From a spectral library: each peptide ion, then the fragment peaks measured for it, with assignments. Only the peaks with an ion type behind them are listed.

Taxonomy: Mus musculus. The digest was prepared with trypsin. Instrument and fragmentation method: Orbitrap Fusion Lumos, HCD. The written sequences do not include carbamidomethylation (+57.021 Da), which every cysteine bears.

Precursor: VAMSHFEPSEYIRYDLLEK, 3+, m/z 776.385
    (129.103 : 44) [y1-H2O]
    (130.087 : 35) [y1-NH3]
    (143.118 : 22) [a2]
    (147.113 : 65) [y1]
    (171.113 : 43) [b2]
    (225.098 : 31) [internal-SH]
    (258.146 : 40) [y2-H2O]
    (276.154 : 44) [y2]
    (498.249 : 26) [a5]
    (502.322 : 28) [y4]
    (526.242 : 36) [b5]
    (673.315 : 25) [b6]
    (675.997 : 39) [y16+++]
    (719.685 : 35) [y17+++]
    (720.015 : 59) [y17+++ isotope]
    (743.361 : 31) [y18+++]
    (743.694 : 64) [y18+++ isotope]
    (763.397 : 91) [y12++]
    (770.389 : 34) [parent-H2O+++]
    (802.355 : 36) [b7]
    (827.916 : 28) [y13++]
    (901.456 : 83) [y14++]
    (913.413 : 61) [b15++]
    (969.969 : 100) [b16++]
    (1013.502 : 38) [y16++]
    (1026.498 : 38) [b17++]
    (1091.034 : 28) [b18++]
    (1525.782 : 30) [y12]
Probability: 0.99

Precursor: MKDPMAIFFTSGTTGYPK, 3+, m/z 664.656
    (120.081 : 100) [Imm-F]
    (129.102 : 29) [y1-H2O]
    (147.113 : 28) [y1]
    (244.165 : 72) [y2]
    (464.250 : 42) [y4]
    (674.303 : 35) [b6]
    (723.366 : 49) [y7]
    (787.385 : 50) [b7]
    (810.398 : 83) [y8]
    (911.450 : 75) [y9]
    (934.446 : 44) [b8]
    (1058.514 : 34) [y10]
Probability: 0.99